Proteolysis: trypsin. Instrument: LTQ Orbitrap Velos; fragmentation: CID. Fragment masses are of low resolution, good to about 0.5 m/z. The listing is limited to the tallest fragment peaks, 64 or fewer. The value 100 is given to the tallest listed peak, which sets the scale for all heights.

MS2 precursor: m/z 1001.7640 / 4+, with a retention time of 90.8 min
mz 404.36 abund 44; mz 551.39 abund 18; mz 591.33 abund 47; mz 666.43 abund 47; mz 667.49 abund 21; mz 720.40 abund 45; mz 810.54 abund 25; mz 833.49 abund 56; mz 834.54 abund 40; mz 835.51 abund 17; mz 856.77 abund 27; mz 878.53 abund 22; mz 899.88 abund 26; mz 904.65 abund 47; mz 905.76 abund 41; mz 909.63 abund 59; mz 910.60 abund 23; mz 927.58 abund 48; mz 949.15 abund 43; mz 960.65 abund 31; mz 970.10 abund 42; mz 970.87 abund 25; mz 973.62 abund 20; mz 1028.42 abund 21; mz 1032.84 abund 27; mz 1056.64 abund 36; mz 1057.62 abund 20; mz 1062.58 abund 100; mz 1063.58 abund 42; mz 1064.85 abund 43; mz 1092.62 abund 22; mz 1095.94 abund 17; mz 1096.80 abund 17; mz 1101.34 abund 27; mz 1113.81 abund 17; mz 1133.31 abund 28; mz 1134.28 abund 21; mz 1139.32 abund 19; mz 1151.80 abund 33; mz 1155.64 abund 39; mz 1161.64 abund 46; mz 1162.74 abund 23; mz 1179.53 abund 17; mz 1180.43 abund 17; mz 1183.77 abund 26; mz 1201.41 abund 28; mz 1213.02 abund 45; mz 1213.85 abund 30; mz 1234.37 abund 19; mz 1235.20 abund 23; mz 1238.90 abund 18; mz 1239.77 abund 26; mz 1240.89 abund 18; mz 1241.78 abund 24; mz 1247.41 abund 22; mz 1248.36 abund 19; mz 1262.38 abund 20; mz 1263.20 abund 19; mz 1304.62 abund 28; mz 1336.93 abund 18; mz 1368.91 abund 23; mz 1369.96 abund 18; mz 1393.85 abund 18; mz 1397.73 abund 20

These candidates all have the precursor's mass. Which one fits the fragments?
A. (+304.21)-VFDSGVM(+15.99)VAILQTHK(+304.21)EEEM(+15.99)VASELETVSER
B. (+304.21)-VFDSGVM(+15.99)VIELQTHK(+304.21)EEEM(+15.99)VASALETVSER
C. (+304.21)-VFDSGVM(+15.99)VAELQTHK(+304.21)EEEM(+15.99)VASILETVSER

The answer is (+304.21)-VFDSGVM(+15.99)VIELQTHK(+304.21)EEEM(+15.99)VASALETVSER, option B.

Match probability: 0.99
Annotated peaks: 1062.58 [y10] | 909.63 [b6] | 833.49 [y7] | 904.65 [y8] | 666.43 [b3] | 591.33 [y5] | 1161.64 [y11] | 720.40 [y6] | 404.36 [b1] | 1064.85 [y16++] | 1063.58 [y10 isotope] | 1155.64 [b8] | 1056.64 [b7] | 1133.31 [y17++] | 1304.62 [y20++] | 856.77 [b17+++] | 1032.84 [y24+++] | 1183.77 [y18++] | 810.54 [b5] | 1368.91 [y21++] | 910.60 [b6 isotope] | 1162.74 [y11 isotope] | 667.49 [b3 isotope] | 1397.73 [b10] | 1057.62 [b7 isotope] | 973.62 [y9-H2O] | 551.39 [b2] | 1113.81 [y27+++] | 1095.94 [b24+++]